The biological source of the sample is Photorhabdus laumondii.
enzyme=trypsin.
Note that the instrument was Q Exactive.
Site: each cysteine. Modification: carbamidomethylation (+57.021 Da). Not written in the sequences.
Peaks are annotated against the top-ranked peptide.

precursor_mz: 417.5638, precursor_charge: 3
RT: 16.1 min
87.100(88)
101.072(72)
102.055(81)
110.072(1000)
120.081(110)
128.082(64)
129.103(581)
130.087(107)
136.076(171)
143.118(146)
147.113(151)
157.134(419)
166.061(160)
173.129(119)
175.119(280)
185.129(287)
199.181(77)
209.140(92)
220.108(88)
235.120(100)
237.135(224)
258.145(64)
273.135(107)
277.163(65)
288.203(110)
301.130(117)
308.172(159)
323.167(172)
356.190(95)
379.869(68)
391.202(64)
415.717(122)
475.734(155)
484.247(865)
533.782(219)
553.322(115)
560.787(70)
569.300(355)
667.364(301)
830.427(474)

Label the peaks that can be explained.
101.072: imm Q; 110.072: imm H; 136.076: imm Y; 157.134: a2; 175.119: y1; 185.129: b2; 209.140: int VH-CO; 237.135: int VH; 273.135: int HY-CO; 277.163: y4++; 288.203: y2; 301.130: int HY; 308.172: int AVH; 323.167: y7+++; 356.190: y8+++; 379.869: y9+++; 415.717: y6++; 475.734: y7-NH3++; 484.247: y7++; 533.782: y8++; 553.322: y4; 560.787: y9-NH3++; 569.300: y9++; 667.364: y5; 830.427: y6

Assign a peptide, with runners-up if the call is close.
- LAVHYNHQIR (prob. 99%)